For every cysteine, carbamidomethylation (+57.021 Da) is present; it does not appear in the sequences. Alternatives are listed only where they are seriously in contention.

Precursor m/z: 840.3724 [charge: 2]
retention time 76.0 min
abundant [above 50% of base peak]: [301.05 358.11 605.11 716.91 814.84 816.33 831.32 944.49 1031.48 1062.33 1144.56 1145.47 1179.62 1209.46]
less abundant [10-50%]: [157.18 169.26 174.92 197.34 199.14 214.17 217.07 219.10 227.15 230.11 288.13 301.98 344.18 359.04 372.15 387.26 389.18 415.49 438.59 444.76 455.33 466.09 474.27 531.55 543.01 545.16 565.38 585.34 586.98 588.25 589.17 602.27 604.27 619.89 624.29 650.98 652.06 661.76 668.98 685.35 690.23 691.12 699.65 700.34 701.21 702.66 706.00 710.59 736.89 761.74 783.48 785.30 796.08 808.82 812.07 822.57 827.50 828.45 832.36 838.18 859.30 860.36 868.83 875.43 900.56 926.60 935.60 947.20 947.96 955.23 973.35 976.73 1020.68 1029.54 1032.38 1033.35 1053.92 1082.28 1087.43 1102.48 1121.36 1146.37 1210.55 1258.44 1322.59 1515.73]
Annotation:
816.33 y7
358.11 b3
831.32 prec-18^2
1062.33 y9
1209.46 y10
605.11 y10^2
947.20 y8
1210.55 y10+i
230.11 b2
661.76 y11^2
701.21 y6
1322.59 y11
288.13 y2
474.27 y4
588.25 y5
174.92 y1
Likeliest peptide: DNQIM[+15.9949]DMDINDALR, probability 0.95 or DNQIMDM[+15.9949]DINDALR, probability 0.05
Too few site-determining ions to place the modification firmly.
Modified residues: oxidation on M5
Elemental formula: C66H110N20O27S2
Monoisotopic mass: 1678.7291 Da
Precursor error: +0.7 ppm
Intensity explained: 21%
Backbone bonds with an ion: 11 of 13
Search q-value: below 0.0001
From protein: ATP-dependent 6-phosphofructokinase (pfkA, D6GS30)
Species: Filifactor alocis
Order not fixed by the main ion series: D1-N2, D11-A12

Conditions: The biological source of the sample is Filifactor alocis. Proteolytic enzyme: trypsin. Fragmentation by HCD; spectra measured on Orbitrap Fusion. Fragments were measured at unit resolution, so match them within 0.5 m/z.